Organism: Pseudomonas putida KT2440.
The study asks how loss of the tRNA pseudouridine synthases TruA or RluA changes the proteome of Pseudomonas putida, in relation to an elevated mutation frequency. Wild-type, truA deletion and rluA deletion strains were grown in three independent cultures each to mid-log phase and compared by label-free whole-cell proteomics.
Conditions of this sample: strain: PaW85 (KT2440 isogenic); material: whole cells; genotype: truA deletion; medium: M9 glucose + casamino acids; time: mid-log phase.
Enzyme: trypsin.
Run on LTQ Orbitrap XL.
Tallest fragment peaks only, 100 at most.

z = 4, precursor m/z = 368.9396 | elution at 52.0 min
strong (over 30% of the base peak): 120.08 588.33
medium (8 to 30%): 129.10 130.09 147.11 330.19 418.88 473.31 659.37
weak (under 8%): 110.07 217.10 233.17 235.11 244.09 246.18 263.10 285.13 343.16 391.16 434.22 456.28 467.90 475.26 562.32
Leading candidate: AFHDETLPKESAK [0.99]
Molecular formula: C65H101N17O22 | Monoisotopic mass: 1471.7307 Da | Precursor mass error: -1.0 ppm | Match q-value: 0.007 | Source protein: Phosphomethylpyrimidine synthase (thiC, Q88DA5) | Location: 557-569 | Measured neutral mass: 1471.729 Da | Residues the ladder does not order: H3-L7, E10-A12
Marked peaks:
110.07  H immonium
120.08  F immonium
129.10  y1-H2O
130.09  y1-NH3
147.11  y1
285.13  internal FH
330.19  y6++
418.88  y11+++
434.22  y4
467.90  y12+++
562.32  y5
659.37  y6